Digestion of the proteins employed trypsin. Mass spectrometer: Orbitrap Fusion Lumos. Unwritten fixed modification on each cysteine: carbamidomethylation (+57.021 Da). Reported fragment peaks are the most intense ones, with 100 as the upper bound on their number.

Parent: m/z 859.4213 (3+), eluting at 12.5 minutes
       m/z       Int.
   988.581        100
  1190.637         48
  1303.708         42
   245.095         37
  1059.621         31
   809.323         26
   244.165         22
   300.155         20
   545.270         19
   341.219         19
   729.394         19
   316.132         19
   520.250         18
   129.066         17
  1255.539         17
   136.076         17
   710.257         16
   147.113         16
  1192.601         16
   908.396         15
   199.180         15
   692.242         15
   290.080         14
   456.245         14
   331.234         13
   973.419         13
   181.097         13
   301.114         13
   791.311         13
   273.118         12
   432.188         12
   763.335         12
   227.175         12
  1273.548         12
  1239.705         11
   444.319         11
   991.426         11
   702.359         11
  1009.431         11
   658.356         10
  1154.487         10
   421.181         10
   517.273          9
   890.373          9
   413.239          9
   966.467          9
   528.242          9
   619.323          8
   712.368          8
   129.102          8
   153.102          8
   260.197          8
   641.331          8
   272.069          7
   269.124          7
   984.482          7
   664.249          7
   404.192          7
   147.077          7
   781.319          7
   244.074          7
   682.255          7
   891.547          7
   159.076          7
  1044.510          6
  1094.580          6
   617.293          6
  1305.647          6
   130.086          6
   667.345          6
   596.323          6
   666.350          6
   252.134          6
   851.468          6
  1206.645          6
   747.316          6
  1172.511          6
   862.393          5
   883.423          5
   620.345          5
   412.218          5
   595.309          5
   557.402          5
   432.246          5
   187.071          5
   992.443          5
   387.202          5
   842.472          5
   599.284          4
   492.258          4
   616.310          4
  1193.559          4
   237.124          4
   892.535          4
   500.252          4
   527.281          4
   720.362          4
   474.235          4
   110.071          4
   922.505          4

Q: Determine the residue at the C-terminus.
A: Lysine, symbol K.

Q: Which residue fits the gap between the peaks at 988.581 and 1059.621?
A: The residue mass of alanine (A) is 71.037, which matches the gap of 71.040.

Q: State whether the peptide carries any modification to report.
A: Yes. Present: oxidation on M13.

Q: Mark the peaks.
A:
y1 +K 147.113
y2 +I 260.197
y3 +A 331.234
y4 +I 444.319
y5 +L 557.402
y9 988.581
y10 +A 1059.621
y11 +M(ox) 1206.645
y12 +P 1303.708
b2 +EC 290.080
b6 710.257
b7 +V 809.323
b8 +V 908.396
b9 +T 1009.431
b10 +Y 1172.511
b11 +T 1273.548
y1-H2O 129.102
y1-NH3 130.086
y12-CH4SO 1239.705
b2-H2O 272.069
b6-H2O 692.242
b7-H2O 791.311
b8-H2O 890.373
b9-H2O 991.426
b10-H2O 1154.487
b11-H2O 1255.539
internal-PGN 269.124
internal-PM(ox)A 316.132
internal-PEGH 421.181
internal-PGNY 432.188
internal-PEGHV 520.250
internal-PGNYL 545.270
internal-PEGHVV 619.323
internal-PGNYLI 658.356
Imm-H 110.071
Imm-Y 136.076

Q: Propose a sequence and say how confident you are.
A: ECPEGHVVTYTPM(ox)APGNYLIAIK
Match confidence: secure
Close rivals: none

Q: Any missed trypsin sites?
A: None.

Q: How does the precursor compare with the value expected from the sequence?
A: The deviation from the calculated m/z of 859.4223 is -1.2 ppm.